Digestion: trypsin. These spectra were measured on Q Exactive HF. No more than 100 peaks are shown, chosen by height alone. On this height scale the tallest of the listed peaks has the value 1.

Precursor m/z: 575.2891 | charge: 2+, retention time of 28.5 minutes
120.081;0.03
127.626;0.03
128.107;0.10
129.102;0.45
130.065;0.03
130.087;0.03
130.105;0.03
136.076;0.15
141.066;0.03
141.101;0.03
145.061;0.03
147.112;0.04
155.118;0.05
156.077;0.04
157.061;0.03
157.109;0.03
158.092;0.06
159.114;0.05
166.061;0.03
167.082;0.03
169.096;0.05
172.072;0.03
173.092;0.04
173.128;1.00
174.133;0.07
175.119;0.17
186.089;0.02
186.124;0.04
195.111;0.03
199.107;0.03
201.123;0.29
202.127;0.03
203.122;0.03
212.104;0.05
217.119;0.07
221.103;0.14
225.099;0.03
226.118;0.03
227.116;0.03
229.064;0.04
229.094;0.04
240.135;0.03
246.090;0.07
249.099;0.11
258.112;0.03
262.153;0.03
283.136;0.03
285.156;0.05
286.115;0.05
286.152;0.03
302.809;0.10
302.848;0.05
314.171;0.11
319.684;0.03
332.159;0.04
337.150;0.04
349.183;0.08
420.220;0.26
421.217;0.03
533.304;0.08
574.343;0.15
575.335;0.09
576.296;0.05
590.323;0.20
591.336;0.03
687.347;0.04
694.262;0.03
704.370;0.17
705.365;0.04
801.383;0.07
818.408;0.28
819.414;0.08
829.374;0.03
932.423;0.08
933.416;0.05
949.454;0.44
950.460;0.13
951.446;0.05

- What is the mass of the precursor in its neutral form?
  1148.564 Da, the result of (m/z minus 1.00728) times 2.

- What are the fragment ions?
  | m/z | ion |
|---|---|
| 175.119 | y(1) +R |
| 262.153 | y(2) +S |
| 349.183 | y(3) +S |
| 420.220 | y(4) +A |
| 533.304 | y(5) +I |
| 590.323 | y(6) +G |
| 704.370 | y(7) +N |
| 818.408 | y(8) +N |
| 949.454 | y(9) +M |
| 201.123 | b(2) +TV |
| 332.159 | b(3) +M |
| 801.383 | b(8) |
| 157.109 | y(1)-H2O |
| 158.092 | y(1)-NH3 |
| 687.347 | y(7)-NH3 |
| 932.423 | y(9)-NH3 |
| 173.128 | a(2) |
| 172.072 | internal-NG |
| 229.094 | internal-NN |
| 246.090 | internal-MN |
| 285.156 | internal-NGI |
| 286.115 | internal-NNG |
| 174.133 | a(2) isotope |
| 202.127 | b(2) isotope |
| 819.414 | y(8) isotope |
| 950.460 | y(9) isotope |

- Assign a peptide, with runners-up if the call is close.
  TVMNNGIASSR
Estimated probability: 0.99
Alternative assignments: none

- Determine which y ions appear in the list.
  y1, y2, y3, y4, y5, y6, y7, y8 and y9.